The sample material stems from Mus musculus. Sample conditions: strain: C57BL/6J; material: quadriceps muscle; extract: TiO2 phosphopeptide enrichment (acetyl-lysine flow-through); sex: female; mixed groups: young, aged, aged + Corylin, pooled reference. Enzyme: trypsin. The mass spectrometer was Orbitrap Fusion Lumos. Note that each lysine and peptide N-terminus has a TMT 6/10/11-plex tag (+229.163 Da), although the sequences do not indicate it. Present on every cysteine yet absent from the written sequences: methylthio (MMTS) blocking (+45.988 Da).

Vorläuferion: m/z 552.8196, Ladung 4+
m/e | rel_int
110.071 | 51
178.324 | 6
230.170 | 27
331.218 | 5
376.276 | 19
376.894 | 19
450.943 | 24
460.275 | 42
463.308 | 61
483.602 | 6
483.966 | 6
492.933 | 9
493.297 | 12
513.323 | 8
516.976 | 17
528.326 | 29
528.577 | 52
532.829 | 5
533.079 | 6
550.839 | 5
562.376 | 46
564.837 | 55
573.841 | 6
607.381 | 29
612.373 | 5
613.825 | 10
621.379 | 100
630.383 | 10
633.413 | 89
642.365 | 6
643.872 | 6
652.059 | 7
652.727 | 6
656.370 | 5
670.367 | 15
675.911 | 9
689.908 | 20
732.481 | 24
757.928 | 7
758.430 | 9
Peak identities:
m/z 376.276: y1
m/z 463.308: y2
m/z 562.376: y3
m/z 633.413: y4
m/z 732.481: y5
m/z 331.218: b1
m/z 613.825: b6++
m/z 670.367: b7++
m/z 492.933: b8+++
m/z 513.323: b3-H3PO4
m/z 642.365: b4-H3PO4
m/z 564.837: b6-H3PO4++
m/z 621.379: b7-H3PO4++
m/z 689.908: b8-H3PO4++
m/z 528.326: prec-H3PO4++++
m/z 110.071: immonium H
m/z 230.170: cleaved tag
m/z 528.577: prec-H3PO4++++ 13C
Possible sequences: {"TVT[Phospho]EEKIHVAVSK": "high, 90%", "T[Phospho]VTEEKIHVAVSK": "very low, 5%"}
These differ only in where the modification sits.
Chemical formula: C87[13C]12H170N20[15N]3O30P | Error: -1.9 ppm | Intensity explained: 72% | Species: Mus musculus | Neutral mass: 2207.249 Da